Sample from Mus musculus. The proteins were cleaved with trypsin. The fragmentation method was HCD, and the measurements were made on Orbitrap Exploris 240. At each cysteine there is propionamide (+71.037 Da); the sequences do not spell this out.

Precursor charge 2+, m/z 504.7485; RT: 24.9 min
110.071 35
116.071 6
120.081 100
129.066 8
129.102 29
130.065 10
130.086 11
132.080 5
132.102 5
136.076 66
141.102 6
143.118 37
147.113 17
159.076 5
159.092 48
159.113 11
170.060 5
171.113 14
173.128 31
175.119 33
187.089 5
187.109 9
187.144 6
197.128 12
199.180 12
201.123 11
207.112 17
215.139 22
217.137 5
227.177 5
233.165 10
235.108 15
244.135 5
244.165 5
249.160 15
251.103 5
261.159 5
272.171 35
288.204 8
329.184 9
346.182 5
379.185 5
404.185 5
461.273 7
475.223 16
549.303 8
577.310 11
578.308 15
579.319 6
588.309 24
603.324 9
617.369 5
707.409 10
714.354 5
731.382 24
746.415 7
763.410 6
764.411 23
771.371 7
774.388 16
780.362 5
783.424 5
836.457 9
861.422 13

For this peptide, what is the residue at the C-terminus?
Residue: arginine (R).

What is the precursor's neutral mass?
1007.482 Da, i.e. (m/z − 1.00728) × 2.

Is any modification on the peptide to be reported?
No, none.

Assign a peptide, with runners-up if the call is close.
FSWLENGR
Probability correct: 0.99

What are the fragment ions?
175.119 is y1, 346.182 is y3, 475.223 is y4, 588.309 is y5, 774.388 is y6, 861.422 is y7, 235.108 is b2, 379.185 is y6-17^2+, 207.112 is a2, 120.081 is immonium F, 159.092 is immonium W

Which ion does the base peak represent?
It is immonium F at m/z 120.081: the immonium ion of phenylalanine.

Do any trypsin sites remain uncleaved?
None present.